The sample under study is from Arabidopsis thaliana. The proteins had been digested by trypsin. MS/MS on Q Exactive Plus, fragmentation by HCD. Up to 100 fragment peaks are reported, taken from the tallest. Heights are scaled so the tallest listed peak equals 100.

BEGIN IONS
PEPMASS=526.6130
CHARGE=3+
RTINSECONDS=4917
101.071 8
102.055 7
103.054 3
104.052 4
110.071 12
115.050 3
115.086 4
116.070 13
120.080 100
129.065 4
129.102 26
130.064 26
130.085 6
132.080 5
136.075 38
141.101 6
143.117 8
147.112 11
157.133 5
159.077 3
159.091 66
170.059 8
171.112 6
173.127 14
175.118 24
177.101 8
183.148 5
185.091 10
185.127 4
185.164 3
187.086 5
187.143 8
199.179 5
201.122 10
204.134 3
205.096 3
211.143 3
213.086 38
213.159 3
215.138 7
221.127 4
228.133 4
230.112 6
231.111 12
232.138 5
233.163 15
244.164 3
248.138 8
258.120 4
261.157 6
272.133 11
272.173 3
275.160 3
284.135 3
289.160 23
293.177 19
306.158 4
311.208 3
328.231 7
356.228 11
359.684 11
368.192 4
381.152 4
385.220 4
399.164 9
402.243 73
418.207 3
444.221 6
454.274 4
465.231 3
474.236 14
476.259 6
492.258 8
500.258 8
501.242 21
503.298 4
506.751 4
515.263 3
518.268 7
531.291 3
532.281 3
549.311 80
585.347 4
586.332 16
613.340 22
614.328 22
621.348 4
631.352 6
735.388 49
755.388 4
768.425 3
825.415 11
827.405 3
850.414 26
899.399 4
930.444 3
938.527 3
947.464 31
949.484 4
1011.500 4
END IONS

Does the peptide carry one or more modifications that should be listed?
Yes. The peptide carries the following: a diglycine remnant of ubiquitin on K3.

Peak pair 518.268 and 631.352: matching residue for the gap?
Difference 113.084, in line with leucine or isoleucine (L/I) (residue mass 113.084).

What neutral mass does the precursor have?
Take the m/z, subtract 1.00728, multiply what remains by 3, and you get 1576.817 Da.

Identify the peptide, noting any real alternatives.
QFK[GG]IPDWFLNR
Confidence: 0.99
Could also be: none

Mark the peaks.
imm F: 120.080
y4: 549.311
y3: 402.243
imm W: 159.091
y5: 735.388
int PD: 213.086
y7: 947.464
y6: 850.414
y1: 175.118
y2: 289.160
b4-NH3: 614.328
b4-H2O: 613.340
b3-NH3: 501.242
int FL-CO: 233.163
y7²⁺: 474.236
y2-NH3: 272.133
y5-NH3²⁺: 359.684
b6-H2O: 825.415
int K[GG]I: 356.228
int PD-CO: 185.091
int PDW: 399.164
a2: 248.138
a1: 101.071
b3-H2O: 500.258
int K[GG]I-CO: 328.231
b3: 518.268
int FL: 261.157
b4: 631.352
int IP-CO: 183.148
int LN: 228.133
b7-H2O: 1011.500
b2-H2O: 258.120
y3-NH3: 385.220
int FK[GG]I: 503.298
y4-NH3: 532.281
y7-NH3: 930.444
y7-H2O²⁺: 465.231
y4²⁺: 275.160
int IP: 211.143
b7²⁺: 515.263

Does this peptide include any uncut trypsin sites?
Missed sites: 0.

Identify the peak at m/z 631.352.
m/z 631.352: b4, the first 4 residues (QFKI), charge 1+.

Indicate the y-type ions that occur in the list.
y1, y2, y3, y4, y5, y6 and y7.